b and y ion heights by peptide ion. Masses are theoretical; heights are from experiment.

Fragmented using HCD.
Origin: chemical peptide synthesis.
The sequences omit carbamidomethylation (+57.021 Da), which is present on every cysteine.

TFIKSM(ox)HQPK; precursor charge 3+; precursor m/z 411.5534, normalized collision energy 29
ion 147.113: 91 y(1); ion 244.166: 501 y(2); ion 249.123: 202 b(2); ion 255.145: 16 y(4)(2+); ion 362.207: 9 b(3); ion 372.179: 62 y(6)(2+); ion 372.224: 66 y(3); ion 431.218: 12 b(7)(2+)
ion 436.226: 681 y(7)(2+); ion 492.768: 999 y(8)(2+); ion 509.283: 117 y(4); ion 566.303: 368 y(9)(2+); ion 656.318: 52 y(5); ion 743.350: 579 y(6); ion 861.429: 12 b(7); ion 871.445: 180 y(7)

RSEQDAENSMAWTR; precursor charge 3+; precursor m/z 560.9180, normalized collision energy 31
ion 175.119: 130 y(1); ion 244.140: 41 b(2); ion 251.124: 28 b(4)(2+); ion 267.145: 14 y(4)(2+); ion 276.167: 152 y(2); ion 308.638: 88 b(5)(2+); ion 332.665: 13 y(5)(2+); ion 344.156: 47 b(6)(2+)
ion 373.183: 100 b(3); ion 408.678: 27 b(7)(2+); ion 433.203: 8 y(7)(2+); ion 462.246: 459 y(3); ion 465.699: 20 b(8)(2+); ion 501.242: 170 b(4); ion 509.215: 205 b(9)(2+); ion 533.283: 999 y(4)
ion 616.269: 795 b(5); ion 664.324: 441 y(5); ion 687.306: 532 b(6); ion 751.356: 350 y(6); ion 816.348: 470 b(7); ion 865.398: 339 y(7); ion 930.391: 149 b(8); ion 994.441: 86 y(8)
ion 1017.423: 137 b(9); ion 1065.478: 10 y(9); ion 1148.464: 10 b(10); ion 1219.501: 24 b(11)

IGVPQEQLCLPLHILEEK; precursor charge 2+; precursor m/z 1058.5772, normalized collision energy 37
ion 147.113: 127 y(1); ion 171.113: 250 b(2); ion 270.181: 73 b(3); ion 276.155: 289 y(2); ion 405.198: 175 y(3); ion 518.282: 618 y(4); ion 631.366: 342 y(5); ion 752.394: 43 b(7)
ion 768.425: 548 y(6); ion 875.464: 32 y(14)(2+); ion 881.509: 95 y(7); ion 923.990: 97 y(15)(2+); ion 978.562: 999 y(8); ion 1091.646: 260 y(9); ion 1235.645: 40 b(11); ion 1251.677: 382 y(10)
ion 1364.761: 209 y(11); ion 1485.788: 35 b(13); ion 1492.819: 72 y(12); ion 1621.862: 137 y(13)

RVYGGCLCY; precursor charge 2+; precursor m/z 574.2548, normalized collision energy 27
ion 182.081: 339 y(1); ion 256.177: 40 b(2); ion 342.112: 595 y(2); ion 347.160: 93 b(6)(2+); ion 403.703: 87 b(7)(2+); ion 419.240: 60 b(3); ion 455.196: 36 y(3); ion 476.262: 24 b(4)
ion 483.718: 36 b(8)(2+); ion 533.283: 58 b(5); ion 615.227: 7 y(4); ion 672.248: 8 y(5); ion 693.314: 504 b(6); ion 729.269: 6 y(6); ion 806.398: 999 b(7); ion 892.333: 18 y(7)
ion 966.428: 380 b(8)

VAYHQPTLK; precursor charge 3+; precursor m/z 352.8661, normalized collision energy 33
ion 147.113: 836 y(1); ion 171.113: 175 b(2); ion 229.652: 17 y(4)(2+); ion 260.197: 402 y(2); ion 300.150: 21 b(5)(2+); ion 361.245: 222 y(3); ion 362.211: 731 y(6)(2+); ion 443.743: 109 y(7)(2+)
ion 458.297: 999 y(4); ion 471.235: 33 b(4); ion 479.261: 66 y(8)(2+); ion 586.356: 134 y(5); ion 599.294: 35 b(5); ion 723.415: 234 y(6)

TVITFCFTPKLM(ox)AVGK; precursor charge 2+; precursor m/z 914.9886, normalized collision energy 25
ion 147.113: 50 y(1); ion 201.123: 307 b(2); ion 204.134: 327 y(2); ion 303.203: 67 y(3); ion 314.207: 97 b(3); ion 374.240: 44 y(4); ion 415.255: 178 b(4); ion 634.331: 73 y(11)(2+)
ion 707.865: 210 y(12)(2+); ion 758.389: 810 y(13)(2+); ion 814.931: 999 y(14)(2+); ion 859.507: 347 y(8); ion 960.555: 213 y(9); ion 970.470: 63 b(8); ion 1107.623: 280 y(10); ion 1267.654: 408 y(11)
ion 1414.722: 277 y(12); ion 1515.770: 339 y(13); ion 1625.843: 101 b(14)

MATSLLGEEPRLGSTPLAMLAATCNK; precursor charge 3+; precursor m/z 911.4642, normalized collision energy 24
ion 147.113: 59 y(1); ion 203.085: 52 b(2); ion 304.133: 63 b(3); ion 421.186: 44 y(3); ion 504.249: 90 b(5); ion 522.234: 39 y(4); ion 593.271: 113 y(5); ion 595.307: 128 y(11)(2+)
ion 617.333: 135 b(6); ion 664.308: 133 y(6); ion 777.392: 137 y(7); ion 803.397: 58 b(8); ion 820.919: 48 b(16)(2+); ion 852.450: 48 y(16)(2+); ion 877.461: 183 b(17)(2+); ion 900.977: 299 y(17)(2+)
ion 908.433: 116 y(8); ion 912.980: 47 b(18)(2+); ion 932.439: 70 b(9); ion 965.498: 141 y(18)(2+); ion 978.500: 109 b(19)(2+); ion 979.470: 84 y(9); ion 1030.019: 165 y(19)(2+); ion 1058.530: 999 y(20)(2+)
ion 1070.561: 59 b(21)(2+); ion 1092.554: 46 y(10); ion 1115.072: 601 y(21)(2+); ion 1171.614: 150 y(22)(2+); ion 1189.607: 110 y(11); ion 1215.130: 133 y(23)(2+); ion 1265.654: 170 y(24)(2+); ion 1301.172: 47 y(25)(2+)
ion 1543.778: 52 b(15)

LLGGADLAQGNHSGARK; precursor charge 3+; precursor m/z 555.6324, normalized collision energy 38
ion 147.113: 114 y(1); ion 227.175: 330 b(2); ion 284.197: 47 b(3); ion 303.214: 58 y(2); ion 328.185: 27 y(6)(2+); ion 374.251: 41 y(3); ion 385.207: 46 y(7)(2+); ion 413.718: 52 y(8)(2+)
ion 431.272: 210 y(4); ion 477.747: 104 y(9)(2+); ion 513.265: 381 y(10)(2+); ion 518.305: 372 y(5); ion 569.807: 318 y(11)(2+); ion 627.321: 225 y(12)(2+); ion 655.363: 295 y(6); ion 662.839: 81 y(13)(2+)
ion 691.350: 135 y(14)(2+); ion 719.861: 638 y(15)(2+); ion 769.406: 201 y(7); ion 776.403: 107 y(16)(2+); ion 826.428: 999 y(8); ion 954.486: 688 y(9); ion 1010.527: 50 b(11); ion 1025.524: 719 y(10)
ion 1138.608: 113 y(11); ion 1253.635: 72 y(12)

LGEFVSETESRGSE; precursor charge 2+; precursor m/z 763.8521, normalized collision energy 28
ion 148.060: 32 y(1); ion 171.113: 228 b(2); ion 235.092: 20 y(2); ion 292.114: 20 y(3); ion 300.155: 574 b(3); ion 447.224: 362 b(4); ion 491.210: 7 y(9)(2+); ion 535.247: 170 y(5)
ion 540.744: 12 y(10)(2+); ion 546.292: 158 b(5); ion 614.278: 22 y(11)(2+); ion 618.299: 16 b(11)(2+); ion 633.324: 24 b(6); ion 646.810: 8 b(12)(2+); ion 664.290: 117 y(6); ion 678.799: 8 y(12)(2+)
ion 690.326: 31 b(13)(2+); ion 707.310: 6 y(13)(2+); ion 762.367: 16 b(7); ion 765.337: 280 y(7); ion 863.415: 5 b(8); ion 894.380: 181 y(8); ion 981.412: 999 y(9); ion 992.457: 4 b(9)
ion 1080.480: 293 y(10); ion 1227.549: 121 y(11); ion 1235.590: 11 b(11); ion 1292.612: 4 b(12); ion 1356.591: 15 y(12); ion 1379.644: 3 b(13); ion 1413.613: 39 y(13)

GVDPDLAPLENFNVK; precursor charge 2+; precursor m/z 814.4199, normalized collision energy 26
ion 147.113: 16 y(1); ion 157.097: 31 b(2); ion 246.181: 8 y(2); ion 272.124: 64 b(3); ion 360.224: 18 y(3); ion 369.177: 10 b(4); ion 480.761: 28 y(8)(2+); ion 484.204: 17 b(5)
ion 507.293: 17 y(4); ion 516.280: 7 y(9)(2+); ion 572.822: 2 y(10)(2+); ion 597.288: 142 b(6); ion 621.336: 41 y(5); ion 630.335: 1 y(11)(2+); ion 668.325: 344 b(7); ion 678.862: 508 y(12)(2+)
ion 736.375: 77 y(13)(2+); ion 750.378: 30 y(6); ion 765.378: 3 b(8); ion 863.462: 16 y(7); ion 878.462: 6 b(9); ion 960.515: 999 y(8); ion 1007.504: 7 b(10); ion 1031.552: 326 y(9)
ion 1121.547: 2 b(11); ion 1144.636: 59 y(10); ion 1259.663: 29 y(11); ion 1268.616: 2 b(12); ion 1356.716: 69 y(12); ion 1382.659: 2 b(13); ion 1471.743: 14 y(13); ion 1481.727: 6 b(14)

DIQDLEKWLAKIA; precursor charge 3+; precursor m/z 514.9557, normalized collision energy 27
ion 203.139: 71 y(2); ion 229.118: 178 b(2); ion 258.181: 11 y(5)(2+); ion 331.234: 47 y(3); ion 351.221: 18 y(6)(2+); ion 357.177: 44 b(3); ion 402.271: 138 y(4); ion 415.268: 33 y(7)(2+)
ion 472.204: 28 b(4); ion 479.790: 39 y(8)(2+); ion 514.756: 33 b(8)(2+); ion 515.355: 101 y(5); ion 536.332: 63 y(9)(2+); ion 593.845: 310 y(10)(2+); ion 657.874: 999 y(11)(2+); ion 701.434: 46 y(6)
ion 714.330: 27 b(6); ion 829.529: 12 y(7); ion 842.425: 12 b(7); ion 958.572: 11 y(8); ion 1028.505: 32 b(8); ion 1071.656: 7 y(9)

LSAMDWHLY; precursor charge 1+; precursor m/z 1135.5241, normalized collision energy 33
ion 201.123: 27 b(2); ion 272.160: 39 b(3); ion 295.165: 55 y(2); ion 403.201: 21 b(4); ion 432.224: 784 y(3); ion 518.228: 234 b(5); ion 618.303: 192 y(4); ion 704.307: 241 b(6)
ion 733.330: 61 y(5); ion 841.366: 999 b(7); ion 864.371: 31 y(6); ion 935.408: 36 y(7); ion 954.450: 430 b(8); ion 1022.440: 25 y(8)

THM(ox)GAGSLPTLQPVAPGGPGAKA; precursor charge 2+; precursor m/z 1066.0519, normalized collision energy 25
ion 239.114: 80 b(2); ion 386.149: 82 b(3); ion 443.261: 63 y(5); ion 514.208: 80 b(5); ion 654.357: 999 y(8); ion 725.394: 329 y(9); ion 771.345: 740 b(8); ion 921.515: 876 y(11)
ion 921.962: 66 b(20)(2+); ion 946.999: 257 y(21)(2+); ion 1049.574: 227 y(12); ion 1082.530: 199 b(11); ion 1210.589: 540 b(12); ion 1360.758: 875 y(15); ion 1406.710: 73 b(14); ion 1473.842: 56 y(16)
ion 1477.747: 387 b(15)